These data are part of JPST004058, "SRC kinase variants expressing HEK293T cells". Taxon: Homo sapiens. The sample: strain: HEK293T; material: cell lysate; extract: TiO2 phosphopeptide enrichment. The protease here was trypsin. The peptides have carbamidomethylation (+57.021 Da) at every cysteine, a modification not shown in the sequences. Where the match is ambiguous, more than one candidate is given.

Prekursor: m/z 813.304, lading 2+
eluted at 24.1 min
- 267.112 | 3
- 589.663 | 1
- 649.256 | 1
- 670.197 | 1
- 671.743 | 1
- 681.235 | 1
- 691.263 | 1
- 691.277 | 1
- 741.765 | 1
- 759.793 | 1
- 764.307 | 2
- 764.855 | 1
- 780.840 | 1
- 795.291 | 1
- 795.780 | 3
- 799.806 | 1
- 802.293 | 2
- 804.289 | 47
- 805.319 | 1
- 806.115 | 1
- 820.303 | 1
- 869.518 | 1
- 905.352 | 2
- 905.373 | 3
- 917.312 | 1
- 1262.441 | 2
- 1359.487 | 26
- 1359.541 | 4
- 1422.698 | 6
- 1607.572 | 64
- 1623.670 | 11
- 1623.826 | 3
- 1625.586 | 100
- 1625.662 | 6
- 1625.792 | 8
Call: EHPNY[Phospho]VDCY[Phospho]LR (confidence 0.99)
Formula: C64H94N18O26P2S
Matched intensity: 61%
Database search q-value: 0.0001
Order not shown by the fragments: E1-H2, N4-Y5, C8-R11
Peak annotations:
  691.26 y4
  905.35 y6 +VD
  1262.44 y8 +NY[Phospho]
  1359.49 y9 +P
  267.11 b2 +EH
  820.30 b6
  671.74 y9-NH3++
  802.29 b6-H2O
  917.31 b7-H2O
  764.31 parent-H3PO4++
  804.29 parent-H2O++
  1625.59 parent